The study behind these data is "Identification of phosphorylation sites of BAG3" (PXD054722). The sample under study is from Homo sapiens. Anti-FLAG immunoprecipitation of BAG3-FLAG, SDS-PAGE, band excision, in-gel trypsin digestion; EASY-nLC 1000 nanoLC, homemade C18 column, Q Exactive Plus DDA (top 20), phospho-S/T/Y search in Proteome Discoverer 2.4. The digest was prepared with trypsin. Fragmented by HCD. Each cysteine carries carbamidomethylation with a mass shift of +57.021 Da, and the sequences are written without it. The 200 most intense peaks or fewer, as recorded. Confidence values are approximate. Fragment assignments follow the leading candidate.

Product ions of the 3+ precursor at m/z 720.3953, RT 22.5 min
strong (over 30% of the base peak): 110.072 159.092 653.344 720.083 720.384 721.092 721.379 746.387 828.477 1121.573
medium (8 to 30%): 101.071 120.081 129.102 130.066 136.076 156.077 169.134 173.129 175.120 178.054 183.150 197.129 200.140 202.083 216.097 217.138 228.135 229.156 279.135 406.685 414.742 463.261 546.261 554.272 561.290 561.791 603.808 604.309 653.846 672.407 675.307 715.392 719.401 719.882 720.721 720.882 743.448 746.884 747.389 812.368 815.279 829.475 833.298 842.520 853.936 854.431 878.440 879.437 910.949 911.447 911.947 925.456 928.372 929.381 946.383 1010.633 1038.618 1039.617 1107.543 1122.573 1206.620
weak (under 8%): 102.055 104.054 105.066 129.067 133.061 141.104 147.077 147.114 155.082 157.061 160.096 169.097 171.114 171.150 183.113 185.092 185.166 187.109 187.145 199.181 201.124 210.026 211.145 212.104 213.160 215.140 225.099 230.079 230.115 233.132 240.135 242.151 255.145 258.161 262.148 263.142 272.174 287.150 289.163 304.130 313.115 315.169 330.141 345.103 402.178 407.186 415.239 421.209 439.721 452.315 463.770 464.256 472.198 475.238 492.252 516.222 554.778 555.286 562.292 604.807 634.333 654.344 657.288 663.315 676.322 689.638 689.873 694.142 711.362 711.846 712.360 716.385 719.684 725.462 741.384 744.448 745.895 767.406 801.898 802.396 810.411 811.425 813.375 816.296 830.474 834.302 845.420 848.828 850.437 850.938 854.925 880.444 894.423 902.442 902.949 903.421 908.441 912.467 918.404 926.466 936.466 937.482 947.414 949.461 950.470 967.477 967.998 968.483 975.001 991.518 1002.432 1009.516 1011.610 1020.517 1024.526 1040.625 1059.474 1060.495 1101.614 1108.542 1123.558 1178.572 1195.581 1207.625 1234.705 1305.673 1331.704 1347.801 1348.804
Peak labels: 175.12 = y1 +R | 289.16 = y2 +N | 546.26 = y5 +GAE | 675.31 = y6 +E | 812.37 = y7 +H | 406.69 = y7++ | 925.46 = y8 +L | 1024.53 = y9 +V | 1121.57 = y10 +P | 561.29 = y10++ | 1331.70 = y12 +PI | 242.15 = b2 +QL | 715.39 = b6 | 828.48 = b7 +I | 414.74 = b7++ | 1038.62 = b9 +PI | 101.07 = a1 | 102.06 = E immonium | 110.07 = H immonium | 136.08 = Y immonium | 407.19 = y7++ 13C | 415.24 = b7++ 13C | 561.79 = y10++ 13C | 562.29 = y10++ 13C2 | 813.38 = y7 13C | 829.48 = b7 13C | 830.47 = b7 13C2 | 926.47 = y8 13C | 1039.62 = b9 13C | 1040.63 = b9 13C2 | 1122.57 = y10 13C
Call: QLRPGYIPIPVLHEGAENR (confidence 98%)
Mods: none; Formula: C97H155N29O27; Precursor mass error: -0.3 ppm; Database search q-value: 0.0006; Species: Homo sapiens; Precursor neutral mass: 2158.164 Da; Cleavage: one end was not made by the enzyme; Residues the ladder does not order: Q1-L2, R3-Y6, P8-I9, G15-E17